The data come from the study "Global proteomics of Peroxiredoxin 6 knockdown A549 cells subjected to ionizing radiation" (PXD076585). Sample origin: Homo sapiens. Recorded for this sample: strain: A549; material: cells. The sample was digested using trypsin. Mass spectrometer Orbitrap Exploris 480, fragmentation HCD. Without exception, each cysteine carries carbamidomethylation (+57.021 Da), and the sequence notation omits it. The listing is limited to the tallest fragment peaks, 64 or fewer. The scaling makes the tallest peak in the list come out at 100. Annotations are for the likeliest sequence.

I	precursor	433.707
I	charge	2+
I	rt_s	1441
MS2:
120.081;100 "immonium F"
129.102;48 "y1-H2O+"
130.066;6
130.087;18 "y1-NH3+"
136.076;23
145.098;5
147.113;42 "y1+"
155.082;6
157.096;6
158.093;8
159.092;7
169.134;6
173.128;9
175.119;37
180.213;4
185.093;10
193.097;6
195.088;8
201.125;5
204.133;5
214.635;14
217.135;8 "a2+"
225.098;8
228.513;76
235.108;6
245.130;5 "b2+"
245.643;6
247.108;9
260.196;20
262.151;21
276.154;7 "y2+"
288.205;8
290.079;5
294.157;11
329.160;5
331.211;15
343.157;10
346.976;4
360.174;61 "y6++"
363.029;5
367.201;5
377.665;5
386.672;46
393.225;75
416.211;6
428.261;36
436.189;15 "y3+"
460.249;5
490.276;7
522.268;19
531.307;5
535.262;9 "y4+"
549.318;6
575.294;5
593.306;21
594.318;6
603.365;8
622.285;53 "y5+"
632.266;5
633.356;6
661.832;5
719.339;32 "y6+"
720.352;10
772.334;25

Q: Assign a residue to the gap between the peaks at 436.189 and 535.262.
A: Between the peaks lies a gap of 99.073, matching valine (V), for which the residue mass is 99.068.

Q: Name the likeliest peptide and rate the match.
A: FPSVCEK
Certainty: 99%

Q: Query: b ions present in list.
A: b2.

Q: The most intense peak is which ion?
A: At m/z 120.081 the ion is immonium F, which denotes the immonium ion of phenylalanine.